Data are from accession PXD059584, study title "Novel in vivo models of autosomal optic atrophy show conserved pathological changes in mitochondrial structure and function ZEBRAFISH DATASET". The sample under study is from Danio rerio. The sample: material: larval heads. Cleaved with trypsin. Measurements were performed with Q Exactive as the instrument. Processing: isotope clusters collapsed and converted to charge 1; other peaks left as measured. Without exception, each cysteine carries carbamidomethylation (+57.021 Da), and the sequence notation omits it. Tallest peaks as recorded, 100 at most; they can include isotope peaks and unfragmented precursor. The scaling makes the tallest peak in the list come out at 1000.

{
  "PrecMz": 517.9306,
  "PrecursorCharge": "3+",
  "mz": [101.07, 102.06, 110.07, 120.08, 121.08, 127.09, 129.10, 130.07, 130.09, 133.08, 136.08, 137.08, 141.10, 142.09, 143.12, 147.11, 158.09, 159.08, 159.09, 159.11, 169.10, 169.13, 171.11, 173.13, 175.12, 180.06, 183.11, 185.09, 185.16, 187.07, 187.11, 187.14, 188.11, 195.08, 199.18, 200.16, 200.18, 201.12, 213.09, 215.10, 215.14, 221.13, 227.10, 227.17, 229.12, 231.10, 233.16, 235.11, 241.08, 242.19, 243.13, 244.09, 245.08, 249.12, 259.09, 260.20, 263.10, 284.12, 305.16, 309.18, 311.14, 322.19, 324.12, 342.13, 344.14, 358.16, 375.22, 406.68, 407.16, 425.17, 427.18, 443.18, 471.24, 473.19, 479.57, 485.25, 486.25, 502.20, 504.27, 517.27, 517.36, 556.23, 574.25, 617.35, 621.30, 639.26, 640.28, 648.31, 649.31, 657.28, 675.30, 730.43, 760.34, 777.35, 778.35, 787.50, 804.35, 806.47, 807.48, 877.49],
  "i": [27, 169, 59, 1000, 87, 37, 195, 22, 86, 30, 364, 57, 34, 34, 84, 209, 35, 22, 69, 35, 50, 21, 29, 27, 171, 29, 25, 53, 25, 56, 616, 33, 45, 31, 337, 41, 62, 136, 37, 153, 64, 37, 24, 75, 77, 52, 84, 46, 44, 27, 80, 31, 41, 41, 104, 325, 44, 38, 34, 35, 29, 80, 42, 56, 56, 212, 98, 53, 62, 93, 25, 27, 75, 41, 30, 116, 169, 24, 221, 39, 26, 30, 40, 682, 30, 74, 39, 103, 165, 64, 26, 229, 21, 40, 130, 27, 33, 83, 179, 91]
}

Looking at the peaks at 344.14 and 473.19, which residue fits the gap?
Subtraction gives 129.05, which matches the residue mass of glutamate (E) (129.04).

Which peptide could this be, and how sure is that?
#1 DVEETTFIIEDLK	high

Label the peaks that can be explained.
147.11 [y1] | 260.20 [y2] | 375.22 [y3] | 504.27 [y4] | 617.35 [y5] | 309.18 [y5++] | 730.43 [y6] | 877.49 [y7] | 215.10 [b2] | 344.14 [b3] | 473.19 [b4] | 129.10 [y1-H2O] | 130.09 [y1-NH3] | 242.19 [y2-H2O] | 486.25 [y4-H2O] | 556.23 [b5-H2O] | 657.28 [b6-H2O] | 187.11 [a2] | 199.18 [int. II-CO] | 201.12 [int. VE-CO] | 213.09 [int. ET-H2O] | 215.14 [int. IE-CO] | 221.13 [int. TF-CO] | 227.17 [int. II] | 229.12 [int. VE] | 231.10 [int. ET] | 241.08 [int. EE-H2O] | 243.13 [int. IE] | 245.08 [int. ED] | 249.12 [int. TF] | 259.09 [int. EE] | 358.16 [int. VEE] | 471.24 [int. IIED] | 102.06 [immonium E] | 120.08 [immonium F] | 121.08 [immonium F 13C] | 188.11 [a2 13C] | 200.18 [int. II-CO 13C]

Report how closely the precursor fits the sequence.
With a calculated m/z of 517.9311, the error comes to -1.0 ppm.

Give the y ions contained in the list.
y1, y2, y3, y4, y5, y6 and y7.

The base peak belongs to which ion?
Assignment for m/z 120.08: immonium F, i.e. the immonium ion of phenylalanine.